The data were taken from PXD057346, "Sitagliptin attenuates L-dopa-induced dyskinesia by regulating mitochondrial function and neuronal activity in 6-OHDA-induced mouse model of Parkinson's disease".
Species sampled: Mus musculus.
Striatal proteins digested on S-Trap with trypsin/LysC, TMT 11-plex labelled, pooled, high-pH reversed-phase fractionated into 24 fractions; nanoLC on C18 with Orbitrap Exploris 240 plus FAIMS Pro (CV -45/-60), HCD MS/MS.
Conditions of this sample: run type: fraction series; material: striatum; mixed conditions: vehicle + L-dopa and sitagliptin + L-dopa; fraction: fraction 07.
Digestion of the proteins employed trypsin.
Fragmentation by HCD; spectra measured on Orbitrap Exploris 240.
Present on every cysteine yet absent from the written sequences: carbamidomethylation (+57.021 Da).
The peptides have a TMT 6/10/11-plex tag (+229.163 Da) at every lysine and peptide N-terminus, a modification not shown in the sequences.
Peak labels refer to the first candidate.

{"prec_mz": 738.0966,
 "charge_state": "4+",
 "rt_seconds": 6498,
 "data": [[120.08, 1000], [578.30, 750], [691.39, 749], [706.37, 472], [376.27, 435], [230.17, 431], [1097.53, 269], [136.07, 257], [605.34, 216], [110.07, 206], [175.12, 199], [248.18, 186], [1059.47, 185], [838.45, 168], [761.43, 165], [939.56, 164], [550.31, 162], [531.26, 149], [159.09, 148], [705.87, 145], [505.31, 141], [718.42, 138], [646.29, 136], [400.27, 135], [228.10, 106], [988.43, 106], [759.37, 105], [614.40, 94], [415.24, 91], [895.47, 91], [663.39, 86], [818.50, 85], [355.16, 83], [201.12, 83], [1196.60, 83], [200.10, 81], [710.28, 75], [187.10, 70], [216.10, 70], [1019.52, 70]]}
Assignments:
175.12	y(1)
710.28	y(5)
415.24	b(3)
578.30	b(4)
691.39	b(5)
838.45	b(6)
895.47	b(7)
1097.53	b(9)
1196.60	b(10)
531.26	y(4)-CH4SO
646.29	y(5)-CH4SO
759.37	y(6)-CH4SO
988.43	y(8)-CH4SO
1059.47	y(9)-CH4SO
550.31	a(4)
663.39	a(5)
200.10	int(AQ)
120.08	Imm-F
136.07	Imm-Y
230.17	cleaved tag
Likeliest peptide: GAGYLFGSDVVAQFNAANDIDM[+15.9949]ICR
How sure: good, 90%
Runners-up: n/a
Mods: oxidation on M22
Formula: C125[13C]4H198N33[15N]O41S2
Intensity explained: 62%
Bond coverage: 9 of 24
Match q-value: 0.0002